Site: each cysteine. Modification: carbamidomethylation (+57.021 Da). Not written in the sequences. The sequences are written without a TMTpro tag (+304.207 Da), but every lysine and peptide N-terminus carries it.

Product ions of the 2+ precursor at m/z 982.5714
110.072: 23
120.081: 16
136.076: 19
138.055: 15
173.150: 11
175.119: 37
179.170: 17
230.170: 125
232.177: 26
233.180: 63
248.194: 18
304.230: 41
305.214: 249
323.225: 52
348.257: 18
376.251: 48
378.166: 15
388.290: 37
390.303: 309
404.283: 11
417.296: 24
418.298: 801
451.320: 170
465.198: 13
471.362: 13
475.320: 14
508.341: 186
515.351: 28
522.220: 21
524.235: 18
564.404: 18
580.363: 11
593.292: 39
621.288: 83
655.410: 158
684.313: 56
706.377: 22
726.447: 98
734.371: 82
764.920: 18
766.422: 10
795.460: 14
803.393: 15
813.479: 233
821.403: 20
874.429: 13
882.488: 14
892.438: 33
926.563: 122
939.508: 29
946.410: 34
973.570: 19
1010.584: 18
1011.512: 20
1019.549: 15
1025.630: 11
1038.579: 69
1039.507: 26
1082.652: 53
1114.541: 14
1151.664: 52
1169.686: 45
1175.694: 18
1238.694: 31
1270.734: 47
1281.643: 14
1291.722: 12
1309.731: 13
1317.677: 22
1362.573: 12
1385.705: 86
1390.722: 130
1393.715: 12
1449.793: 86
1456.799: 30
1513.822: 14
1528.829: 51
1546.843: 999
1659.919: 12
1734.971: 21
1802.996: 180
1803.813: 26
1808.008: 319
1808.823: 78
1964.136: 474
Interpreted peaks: -
Ranked matches: no peptide assigned

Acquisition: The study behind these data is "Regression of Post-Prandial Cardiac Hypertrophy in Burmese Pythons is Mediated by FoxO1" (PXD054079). Organism: Python bivittatus. Conditions of this sample: material: heart ventricle tissue; mixed: pooled feeding timepoints (TMT multiplex). The protease used was trypsin. The mass spectrometer was Q Exactive HF-X. Charge deconvolution was applied to those fragments whose charge was readable.